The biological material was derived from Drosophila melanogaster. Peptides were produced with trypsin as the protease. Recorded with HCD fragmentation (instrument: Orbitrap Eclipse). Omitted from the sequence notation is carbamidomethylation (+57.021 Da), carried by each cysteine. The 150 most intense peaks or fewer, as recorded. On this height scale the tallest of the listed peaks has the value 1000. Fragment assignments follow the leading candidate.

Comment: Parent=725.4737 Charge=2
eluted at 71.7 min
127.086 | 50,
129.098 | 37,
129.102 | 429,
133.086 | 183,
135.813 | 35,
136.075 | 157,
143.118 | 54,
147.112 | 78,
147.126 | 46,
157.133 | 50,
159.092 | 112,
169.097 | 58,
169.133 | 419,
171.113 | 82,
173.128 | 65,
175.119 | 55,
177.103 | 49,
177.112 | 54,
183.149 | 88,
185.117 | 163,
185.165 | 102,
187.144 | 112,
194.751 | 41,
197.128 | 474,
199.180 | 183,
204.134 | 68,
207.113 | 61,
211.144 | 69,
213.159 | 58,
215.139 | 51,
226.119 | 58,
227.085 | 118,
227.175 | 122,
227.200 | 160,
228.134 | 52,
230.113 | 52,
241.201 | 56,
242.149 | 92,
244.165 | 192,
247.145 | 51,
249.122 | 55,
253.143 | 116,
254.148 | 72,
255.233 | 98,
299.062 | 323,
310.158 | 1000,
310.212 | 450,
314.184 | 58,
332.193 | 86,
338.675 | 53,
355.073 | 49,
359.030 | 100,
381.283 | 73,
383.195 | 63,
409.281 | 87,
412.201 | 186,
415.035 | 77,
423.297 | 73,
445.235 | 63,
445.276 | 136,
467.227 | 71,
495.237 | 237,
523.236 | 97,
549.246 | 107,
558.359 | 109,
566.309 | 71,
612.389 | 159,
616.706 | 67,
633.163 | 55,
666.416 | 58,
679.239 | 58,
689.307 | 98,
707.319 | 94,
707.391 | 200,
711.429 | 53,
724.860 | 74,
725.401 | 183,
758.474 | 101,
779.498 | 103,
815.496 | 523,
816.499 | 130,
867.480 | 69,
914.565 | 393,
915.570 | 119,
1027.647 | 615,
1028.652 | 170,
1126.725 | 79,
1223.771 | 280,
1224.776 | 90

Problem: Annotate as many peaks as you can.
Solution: y1 147.112; y2 204.134; y3 332.193; y4 445.276; y5 558.359; y7 758.474; y8 815.496; y9 914.565; y10 1027.647; y11 1126.725; y12 1223.771; y12 2+ 612.389; b2 227.175; b4 423.297; b8 779.498; y1-H2O 129.102; y3-H2O 314.184; a2 199.180; int IPV 310.212; int PVLV 409.281; y8 13C 816.499; y9 13C 915.570; y10 13C 1028.652; y12 13C 1224.776

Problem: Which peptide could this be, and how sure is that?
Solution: LIPVLVGSILIQGK
Probability: 0.99

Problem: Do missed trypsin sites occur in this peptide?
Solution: The peptide contains none.

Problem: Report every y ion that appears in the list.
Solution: y1, y2, y3, y4, y5, y7, y8, y9, y10, y11 and y12.

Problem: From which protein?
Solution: Adenosine 3'-phospho 5'-phosphosulfate transporter 2 (Papst2, Q9VVD9), residues 173 to 186.

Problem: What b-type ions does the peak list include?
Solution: b2, b4 and b8.